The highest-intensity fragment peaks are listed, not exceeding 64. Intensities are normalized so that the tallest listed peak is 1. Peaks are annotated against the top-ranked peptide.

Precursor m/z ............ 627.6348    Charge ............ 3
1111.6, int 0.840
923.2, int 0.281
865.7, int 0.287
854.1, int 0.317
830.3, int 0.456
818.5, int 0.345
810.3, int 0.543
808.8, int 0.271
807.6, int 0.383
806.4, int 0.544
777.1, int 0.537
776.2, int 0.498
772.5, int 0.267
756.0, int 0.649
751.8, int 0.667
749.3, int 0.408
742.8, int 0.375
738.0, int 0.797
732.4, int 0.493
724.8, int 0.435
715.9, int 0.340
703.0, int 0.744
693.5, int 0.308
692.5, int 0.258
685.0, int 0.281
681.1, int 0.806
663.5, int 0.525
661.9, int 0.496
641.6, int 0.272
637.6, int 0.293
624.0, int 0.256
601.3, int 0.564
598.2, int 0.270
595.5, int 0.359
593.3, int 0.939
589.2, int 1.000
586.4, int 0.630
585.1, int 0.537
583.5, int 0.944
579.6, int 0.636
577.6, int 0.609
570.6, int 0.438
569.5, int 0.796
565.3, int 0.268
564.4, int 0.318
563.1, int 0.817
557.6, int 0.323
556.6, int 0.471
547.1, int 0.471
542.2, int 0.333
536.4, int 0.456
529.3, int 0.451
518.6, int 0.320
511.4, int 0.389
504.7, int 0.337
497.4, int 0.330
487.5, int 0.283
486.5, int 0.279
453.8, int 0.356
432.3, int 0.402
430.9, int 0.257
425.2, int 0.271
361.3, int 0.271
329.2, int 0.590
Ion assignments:
329.2,b3
361.3,y3
432.3,y4
556.6,y10++
595.5,b11++
663.5,y12++
692.5,y6
777.1,y14++
806.4,y7
854.1,b16++
1111.6,y10
Best match: GRDVKVN[+0.9840]GFTNEMAADR (probable, 85%)
Mass error: -1.1 ppm
Bond coverage: 8 of 16
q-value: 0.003
From protein: NADPH-dependent F420 reductase (npdG, A0A558GCE4)
Position in protein: 53-69
Taxon: Haloferax volcanii
Order taken from the database: G1-D3, V4-K5, V6-N7, G8-T10, E12-M13, A15-D16

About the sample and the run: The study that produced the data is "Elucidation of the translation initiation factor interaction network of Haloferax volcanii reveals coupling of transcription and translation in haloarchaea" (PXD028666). Sample from Haloferax volcanii. Conditions of this sample: material: cytoplasmic extract, nickel affinity eluate; extract: His6-tag co-affinity isolation, tryptic digest. Digestion enzyme: trypsin. Spectra from LTQ Orbitrap Velos, fragmentation method CID. Low-resolution MS/MS; allow 0.5 m/z on fragment masses.